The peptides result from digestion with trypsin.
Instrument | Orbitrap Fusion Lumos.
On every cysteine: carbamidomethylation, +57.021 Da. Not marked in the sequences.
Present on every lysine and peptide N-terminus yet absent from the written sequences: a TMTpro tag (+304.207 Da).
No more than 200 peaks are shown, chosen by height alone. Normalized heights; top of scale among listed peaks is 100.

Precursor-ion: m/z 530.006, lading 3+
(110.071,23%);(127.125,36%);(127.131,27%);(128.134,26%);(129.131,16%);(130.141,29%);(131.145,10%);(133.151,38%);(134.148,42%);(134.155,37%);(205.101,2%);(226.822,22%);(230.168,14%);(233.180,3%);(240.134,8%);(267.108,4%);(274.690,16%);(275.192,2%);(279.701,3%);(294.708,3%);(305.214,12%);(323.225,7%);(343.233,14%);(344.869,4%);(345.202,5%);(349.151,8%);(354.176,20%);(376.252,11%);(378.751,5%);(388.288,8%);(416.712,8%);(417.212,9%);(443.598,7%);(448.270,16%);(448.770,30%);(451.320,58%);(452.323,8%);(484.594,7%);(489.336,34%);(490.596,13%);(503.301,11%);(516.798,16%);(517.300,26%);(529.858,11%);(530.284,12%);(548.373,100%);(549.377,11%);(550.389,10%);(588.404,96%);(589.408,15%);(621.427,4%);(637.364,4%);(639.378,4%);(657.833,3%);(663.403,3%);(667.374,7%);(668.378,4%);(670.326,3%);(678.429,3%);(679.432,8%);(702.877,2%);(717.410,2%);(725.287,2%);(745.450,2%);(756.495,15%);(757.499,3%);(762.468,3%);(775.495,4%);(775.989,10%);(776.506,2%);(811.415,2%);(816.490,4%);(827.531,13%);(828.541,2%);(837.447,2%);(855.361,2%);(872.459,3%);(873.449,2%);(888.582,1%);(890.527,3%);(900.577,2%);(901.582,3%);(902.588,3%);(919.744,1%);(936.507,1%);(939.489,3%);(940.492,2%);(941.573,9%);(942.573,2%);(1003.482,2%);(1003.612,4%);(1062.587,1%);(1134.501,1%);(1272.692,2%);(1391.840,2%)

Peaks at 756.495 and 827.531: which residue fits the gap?
The difference is 71.036, which corresponds to alanine (A), residue mass 71.037.

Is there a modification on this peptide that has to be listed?
No, none to report.

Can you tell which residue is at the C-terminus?
Lysine (K).

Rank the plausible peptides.
AIVPAANVPK
Match confidence: secure

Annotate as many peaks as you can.
548.373 → y2
588.404 → b3
451.320 → y1
134.148 → tag reporter
133.151 → tag reporter
134.155 → tag reporter
127.125 → tag reporter
489.336 → b2
130.141 → tag reporter
127.131 → tag reporter
128.134 → tag reporter
354.176 → int PAAN
274.690 → y2^2
129.131 → tag reporter
756.495 → b5
589.408 → b3 M+1
827.531 → b6
305.214 → tag ion
549.377 → y2 M+1
376.252 → b1
131.145 → tag reporter
941.573 → b7
240.134 → int PAA
452.323 → y1 M+1
757.499 → b5 M+1
275.192 → y2^2 M+1
828.541 → b6 M+1
942.573 → b7 M+1

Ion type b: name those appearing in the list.
b1, b2, b3, b5, b6 and b7.

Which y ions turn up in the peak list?
y1 and y2.

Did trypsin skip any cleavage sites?
None present.